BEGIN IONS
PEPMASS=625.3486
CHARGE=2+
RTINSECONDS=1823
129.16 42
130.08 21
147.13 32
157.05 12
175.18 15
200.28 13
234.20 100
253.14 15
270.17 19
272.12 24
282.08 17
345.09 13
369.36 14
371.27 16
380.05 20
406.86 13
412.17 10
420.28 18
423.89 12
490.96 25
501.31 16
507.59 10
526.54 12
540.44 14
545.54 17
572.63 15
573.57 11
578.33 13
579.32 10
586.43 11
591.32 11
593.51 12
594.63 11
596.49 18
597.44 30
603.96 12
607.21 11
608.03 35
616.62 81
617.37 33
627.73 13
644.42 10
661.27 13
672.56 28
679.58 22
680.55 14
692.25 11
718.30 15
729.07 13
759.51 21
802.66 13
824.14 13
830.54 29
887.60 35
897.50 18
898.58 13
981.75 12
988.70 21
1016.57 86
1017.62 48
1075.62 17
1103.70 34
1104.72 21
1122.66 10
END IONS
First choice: RIVGFVSAGESK (prob. 0.99)
PTMs: none
Monoisotopic mass: 1248.6826 Da
Mass error: +0.0 ppm
Intensity explained: 50%
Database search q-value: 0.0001
Protein match: Phosphatidylserine decarboxylase proenzyme (psd, B7KVN4)
Residues: 171-182
Neutral mass: 1248.683 Da
Peak identities: 129.16 [a1 or y1-H2O]; 147.13 [y1]; 234.20 [y2]; 253.14 [b2-NH3]; 270.17 [b2]; 369.36 [b3]; 420.28 [y4]; 490.96 [y10++]; 578.33 [y6]; 616.62 [prec-H2O++]; 672.56 [b6]; 759.51 [b7]; 830.54 [b8]; 887.60 [b9]; 1016.57 [b10]; 1017.62 [b10 13C]; 1075.62 [y11-H2O or a11]; 1103.70 [b11]; 1104.72 [b11 13C]

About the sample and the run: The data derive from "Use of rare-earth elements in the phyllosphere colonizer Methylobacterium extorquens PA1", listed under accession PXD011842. The sample material stems from Methylorubrum extorquens PA1. Experimental condition: strain: PA1; material: bacterial cells. The digest was prepared with trypsin. These are HCD spectra acquired on Orbitrap Fusion. Expect fragment mass errors of up to 0.5 m/z.